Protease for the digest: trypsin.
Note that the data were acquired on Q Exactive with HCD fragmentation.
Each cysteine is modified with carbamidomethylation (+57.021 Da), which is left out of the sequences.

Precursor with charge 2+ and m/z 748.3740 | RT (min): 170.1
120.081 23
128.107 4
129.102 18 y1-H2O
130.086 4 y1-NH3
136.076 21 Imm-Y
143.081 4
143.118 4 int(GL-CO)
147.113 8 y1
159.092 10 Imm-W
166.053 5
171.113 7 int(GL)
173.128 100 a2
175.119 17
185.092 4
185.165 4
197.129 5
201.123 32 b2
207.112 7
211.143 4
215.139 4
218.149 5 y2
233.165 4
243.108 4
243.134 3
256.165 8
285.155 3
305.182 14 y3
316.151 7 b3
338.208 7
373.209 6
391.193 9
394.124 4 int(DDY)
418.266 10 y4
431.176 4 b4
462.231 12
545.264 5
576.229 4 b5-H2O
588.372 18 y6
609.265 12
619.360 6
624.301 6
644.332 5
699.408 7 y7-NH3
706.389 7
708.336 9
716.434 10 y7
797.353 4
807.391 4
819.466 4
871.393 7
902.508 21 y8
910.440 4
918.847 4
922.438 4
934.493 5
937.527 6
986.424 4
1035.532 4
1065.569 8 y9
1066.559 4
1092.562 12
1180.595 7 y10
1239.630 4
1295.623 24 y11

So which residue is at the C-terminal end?
Residue: lysine (K).

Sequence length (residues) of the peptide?
Its length is 13 residues.

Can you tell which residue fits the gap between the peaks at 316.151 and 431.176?
Between the peaks lies a gap of 115.025, matching aspartate (D), for which the residue mass is 115.027.

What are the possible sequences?
TVDDYWQGLLSAK
Match probability: 99%